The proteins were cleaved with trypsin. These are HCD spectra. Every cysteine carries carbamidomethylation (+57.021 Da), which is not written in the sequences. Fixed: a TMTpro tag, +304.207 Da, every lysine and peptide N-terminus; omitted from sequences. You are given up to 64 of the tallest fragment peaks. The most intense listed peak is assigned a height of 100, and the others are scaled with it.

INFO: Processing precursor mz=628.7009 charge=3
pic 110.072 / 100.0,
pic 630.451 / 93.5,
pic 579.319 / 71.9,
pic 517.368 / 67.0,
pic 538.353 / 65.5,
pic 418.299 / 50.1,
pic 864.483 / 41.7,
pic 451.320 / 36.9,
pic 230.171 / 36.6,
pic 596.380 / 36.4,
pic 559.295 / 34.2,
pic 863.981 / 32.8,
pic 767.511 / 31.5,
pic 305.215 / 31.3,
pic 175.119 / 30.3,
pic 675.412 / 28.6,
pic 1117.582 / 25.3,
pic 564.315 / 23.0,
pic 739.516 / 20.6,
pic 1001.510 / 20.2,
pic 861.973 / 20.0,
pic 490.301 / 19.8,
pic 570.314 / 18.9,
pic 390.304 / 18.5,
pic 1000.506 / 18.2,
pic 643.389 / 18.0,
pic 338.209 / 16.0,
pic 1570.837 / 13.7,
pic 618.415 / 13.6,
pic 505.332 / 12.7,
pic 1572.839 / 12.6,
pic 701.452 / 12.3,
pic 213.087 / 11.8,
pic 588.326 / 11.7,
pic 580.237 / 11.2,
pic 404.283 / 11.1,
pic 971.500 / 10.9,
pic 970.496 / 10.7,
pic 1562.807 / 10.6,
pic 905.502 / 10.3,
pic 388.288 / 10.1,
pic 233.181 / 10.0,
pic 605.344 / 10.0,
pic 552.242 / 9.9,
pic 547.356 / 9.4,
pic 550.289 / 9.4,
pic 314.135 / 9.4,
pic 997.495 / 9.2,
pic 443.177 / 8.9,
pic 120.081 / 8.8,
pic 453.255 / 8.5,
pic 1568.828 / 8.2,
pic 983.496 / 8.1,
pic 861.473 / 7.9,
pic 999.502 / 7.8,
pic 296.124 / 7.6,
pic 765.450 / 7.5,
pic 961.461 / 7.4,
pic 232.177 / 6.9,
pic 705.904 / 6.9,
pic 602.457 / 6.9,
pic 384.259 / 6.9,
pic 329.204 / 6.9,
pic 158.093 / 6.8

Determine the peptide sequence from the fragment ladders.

Converting the precursor at m/z 628.7009 (3+) to neutral mass gives 1883.081 Da.

The y series goes from the C-terminus, and its starting value is water plus a proton (19.018):
y1 451.320: +432.302 = K(+304.21)
y2 538.353: +87.033 = S
y3 675.412: +137.059 = H
y5 905.502: +230.090 = a gap that could be E + T, or M + V
y7 1117.582: +212.080 = a gap that could be D + P
Step from the final y ion to the whole peptide (MH+): 766.51 = a stretch that the mass alone does not identify

b ladder as read from the N-terminus, with a proton (1.007) as the base:
b1 418.299: +417.292 = L/I with the terminal +304.21
b2 517.368: +99.069 = V
b3 630.451: +113.083 = L/I
b4 767.511: +137.060 = H

From these steps alone: LVLH[212.080 Da][230.090 Da]HSK. L = Leu or Ile.

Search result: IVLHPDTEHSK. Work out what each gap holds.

PD accounts for the 212.080 gap (calc. 212.080).
TE accounts for the 230.090 gap (calc. 230.090).
Calculated mass 1883.076 Da; observed 1883.081 Da.

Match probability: 99%
Fragment annotation:
110.07	Imm-H
630.45	b3
517.37	b2
538.35	y2
418.30	b1
451.32	y1
559.30	y7++
767.51	b4
305.22	intact tag
675.41	y3
1117.58	y7
739.52	a4
490.30	b6++
390.30	a1
338.21	y3++
213.09	internal-PD
580.24	internal-PDTEH
905.50	y5
605.34	b8++
550.29	y7-H2O++
314.14	internal-PDT
443.18	internal-PDTE
453.26	y5++
296.12	internal-PDT-H2O
602.46	a3
384.26	b4++
329.20	y3-H2O++